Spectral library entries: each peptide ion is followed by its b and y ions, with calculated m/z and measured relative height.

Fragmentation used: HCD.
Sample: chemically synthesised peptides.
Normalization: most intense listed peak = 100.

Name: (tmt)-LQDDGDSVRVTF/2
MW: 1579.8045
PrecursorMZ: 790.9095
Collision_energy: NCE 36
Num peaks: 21
166.086 11 y1
267.134 26 y2
343.254 72 b1
471.313 33 b2
498.243 4 y9^2
522.303 9 y4
586.340 63 b3
608.312 46 b9^2
621.372 7 y5
657.846 7 b10^2
701.367 61 b4
708.404 100 y6
758.388 7 b5
823.431 2 y7
873.415 54 b6
880.452 59 y8
960.447 24 b7
995.479 30 y9
1059.516 9 b8
1110.506 9 y10
1238.565 13 y11

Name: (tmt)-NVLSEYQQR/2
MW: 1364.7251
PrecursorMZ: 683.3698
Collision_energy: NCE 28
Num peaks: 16
175.119 98 y1
303.178 14 y2
344.213 100 b1
431.236 10 y3
443.282 95 b2
556.366 61 b3
594.299 79 y4
643.398 22 b4
723.342 7 y5
772.440 67 b5
810.374 25 y6
923.458 33 y7
935.504 23 b6
1022.527 19 y8
1063.562 16 b7
1191.621 7 b8

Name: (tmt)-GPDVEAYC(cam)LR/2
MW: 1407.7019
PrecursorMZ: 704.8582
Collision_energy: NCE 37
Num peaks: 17
175.119 60 y1
287.192 34 b1
288.203 13 y2
384.244 2 b2
448.234 6 y3
499.271 100 b3
598.340 27 b4
611.297 7 y4
682.334 49 y5
727.382 63 b5
798.419 66 b6
811.377 17 y6
910.445 96 y7
961.483 35 b7
1025.472 7 y8
1121.513 19 b8
1122.525 30 y9

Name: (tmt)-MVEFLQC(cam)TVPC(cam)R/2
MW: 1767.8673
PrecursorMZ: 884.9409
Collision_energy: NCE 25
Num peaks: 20
175.119 21 y1
361.211 54 b1
432.202 100 y3
460.279 46 b2
531.271 15 y4
589.322 53 b3
632.318 10 y5
736.390 31 b4
792.349 22 y6
849.474 28 b5
920.408 31 y7
977.533 31 b6
1033.492 23 y8
1137.563 12 b7
1180.560 40 y9
1238.611 22 b8
1309.603 45 y10
1337.679 68 b9
1408.671 50 y11
1594.763 7 b11

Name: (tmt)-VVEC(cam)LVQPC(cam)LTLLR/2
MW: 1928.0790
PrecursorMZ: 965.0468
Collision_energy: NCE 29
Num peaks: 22
175.119 24 y1
288.203 3 y2
329.239 96 b1
401.287 6 y3
428.307 43 b2
502.335 5 y4
557.350 42 b3
615.419 2 y5
717.380 20 b4
775.449 3 y6
830.464 33 b5
872.502 88 y7
929.533 60 b6
1000.561 47 y8
1057.591 100 b7
1099.629 32 y9
1212.713 15 y10
1372.744 28 y11
1427.759 3 b10
1501.786 32 y12
1600.855 57 y13
1754.975 12 b13

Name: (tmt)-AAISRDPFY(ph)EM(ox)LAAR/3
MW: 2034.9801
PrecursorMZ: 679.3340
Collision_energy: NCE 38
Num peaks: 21
175.119 23 y1
246.156 6 y2
301.207 5 b1
317.193 8 y3
364.734 12 b5^2
372.244 8 b2
422.248 100 b6^2
430.277 6 y4
470.774 2 b7^2
485.328 10 b3
544.309 7 b8^2
572.361 4 b4
577.313 1 y5
597.257 2 y9^2
665.823 9 b9^2
706.355 2 y6
730.345 13 b10^2
803.862 4 b11^2
843.489 2 b6
949.385 1 y7
1193.506 3 y9

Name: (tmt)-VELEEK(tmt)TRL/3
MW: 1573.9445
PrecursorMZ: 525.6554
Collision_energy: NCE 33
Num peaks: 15
132.102 11 y1
288.203 5 y2
329.239 25 b1
373.758 47 y4^2
389.251 4 y3
438.279 100 y5^2
458.281 67 b2
502.801 18 y6^2
559.343 63 y7^2
571.365 32 b3
593.858 63 b6^2
623.864 26 y8^2
644.382 25 b7^2
700.408 40 b4
829.450 11 b5

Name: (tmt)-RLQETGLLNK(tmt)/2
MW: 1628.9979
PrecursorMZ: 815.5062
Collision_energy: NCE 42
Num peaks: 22
376.276 100 y1
386.271 82 b1
429.256 2 b5^2
457.766 8 b6^2
490.319 67 y2
499.355 18 b2
514.309 4 b7^2
603.403 32 y3
627.414 18 b3
627.872 3 b9^2
716.487 8 y4
756.457 30 b4
773.508 21 y5
857.504 6 b5
874.556 19 y6
914.526 11 b6
1003.599 8 y7
1027.610 12 b7
1131.657 5 y8
1140.694 7 b8
1244.741 9 y9
1254.737 16 b9

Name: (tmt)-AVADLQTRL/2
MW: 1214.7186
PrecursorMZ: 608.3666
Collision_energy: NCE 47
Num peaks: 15
132.102 1 y1
288.203 6 y2
301.207 40 b1
389.251 4 y3
400.276 26 b2
471.313 17 b3
517.309 39 y4
542.819 1 b8^2
586.340 100 b4
630.393 26 y5
699.424 10 b5
745.420 2 y6
816.457 3 y7
827.482 4 b6
915.526 2 y8

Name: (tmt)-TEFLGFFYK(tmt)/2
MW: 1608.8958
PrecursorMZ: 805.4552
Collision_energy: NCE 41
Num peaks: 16
331.218 33 b1
376.276 49 y1
460.260 100 b2
539.339 39 y2
607.329 66 b3
686.407 27 y3
720.413 29 b4
777.434 48 b5
833.476 10 y4
890.497 27 y5
924.503 26 b6
1003.581 9 y6
1071.571 9 b7
1150.650 5 y7
1234.635 2 b8
1279.692 3 y8

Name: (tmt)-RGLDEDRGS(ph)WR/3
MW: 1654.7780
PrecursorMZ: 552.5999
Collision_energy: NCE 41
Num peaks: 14
175.119 100 y1
222.150 4 b2^2
336.206 63 b4^2
361.198 46 y2
386.271 10 b1
400.727 6 b5^2
458.240 23 b6^2
536.291 14 b7^2
556.377 7 b3
564.802 6 b8^2
671.404 59 b4
741.340 5 b10^2
800.446 13 b5
915.473 13 b6

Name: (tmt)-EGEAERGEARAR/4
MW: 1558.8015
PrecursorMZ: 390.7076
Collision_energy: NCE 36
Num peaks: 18
175.119 23 y1
237.151 100 y4^2
246.156 19 y2
272.491 8 y7^3
330.183 23 y6^2
339.185 19 y9^3
359.213 21 b1
401.206 10 y11^3
416.234 40 b2
438.892 3 b10^3
451.232 4 b6^2
508.273 2 y9^2
544.265 17 b8^2
545.277 43 b3
579.783 3 b9^2
601.305 14 y11^2
616.314 9 b4
745.357 2 b5

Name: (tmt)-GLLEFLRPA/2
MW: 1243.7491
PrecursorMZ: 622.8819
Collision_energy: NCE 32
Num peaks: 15
187.108 19 y2
287.192 3 b1
343.209 2 y3
400.276 6 b2
456.293 1 y4
513.360 5 b3
529.832 100 b7^2
578.358 5 b8^2
603.361 13 y5
642.402 22 b4
732.404 4 y6
789.471 13 b5
845.488 6 y7
902.555 6 b6
958.572 3 y8